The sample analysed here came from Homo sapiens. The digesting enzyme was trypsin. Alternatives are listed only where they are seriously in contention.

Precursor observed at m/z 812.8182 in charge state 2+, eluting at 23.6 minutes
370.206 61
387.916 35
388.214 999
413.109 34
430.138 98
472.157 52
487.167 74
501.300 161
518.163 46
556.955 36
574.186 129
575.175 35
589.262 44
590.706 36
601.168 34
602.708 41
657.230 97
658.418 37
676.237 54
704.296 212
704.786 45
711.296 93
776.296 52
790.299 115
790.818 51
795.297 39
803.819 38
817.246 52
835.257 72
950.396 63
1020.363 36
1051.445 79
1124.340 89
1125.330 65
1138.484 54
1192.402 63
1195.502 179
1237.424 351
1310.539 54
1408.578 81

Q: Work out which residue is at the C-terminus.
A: Lysine, written K.

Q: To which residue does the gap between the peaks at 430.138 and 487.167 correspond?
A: Difference 57.029, in line with glycine (G) (residue mass 57.021).

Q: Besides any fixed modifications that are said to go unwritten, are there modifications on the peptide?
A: Yes. On the peptide: carbamidomethylation on the N-terminus, carbamidomethylation on C1, carbamidomethylation on C7 and carbamidomethylation on C8.

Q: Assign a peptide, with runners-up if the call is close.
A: [Carbamidomethyl]-C[Carbamidomethyl]PDGSTC[Carbamidomethyl]C[Carbamidomethyl]ELPSGK, 0.90

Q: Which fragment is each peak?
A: y4-H2O 370.206, y4 388.214, b3 430.138, b4 487.167, y5 501.300, b5 574.186, y11-H2O 2+ 589.262, b6-H2O 657.230, y13 2+ 704.296, parent-H2O 2+ 803.819, b7-H2O 817.246, b7 835.257, y8 950.396, y9 1051.445, b9 1124.340, y10 1138.484, y11 1195.502, b10 1237.424, y12 1310.539

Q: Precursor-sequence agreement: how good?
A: Expected m/z 812.8236; deviation -6.7 ppm.

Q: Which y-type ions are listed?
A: y4, y5, y8, y9, y10, y11, y12 and y13.

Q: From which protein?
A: Progranulin (GRN, P28799), residues 215 to 228.

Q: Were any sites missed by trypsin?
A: None present.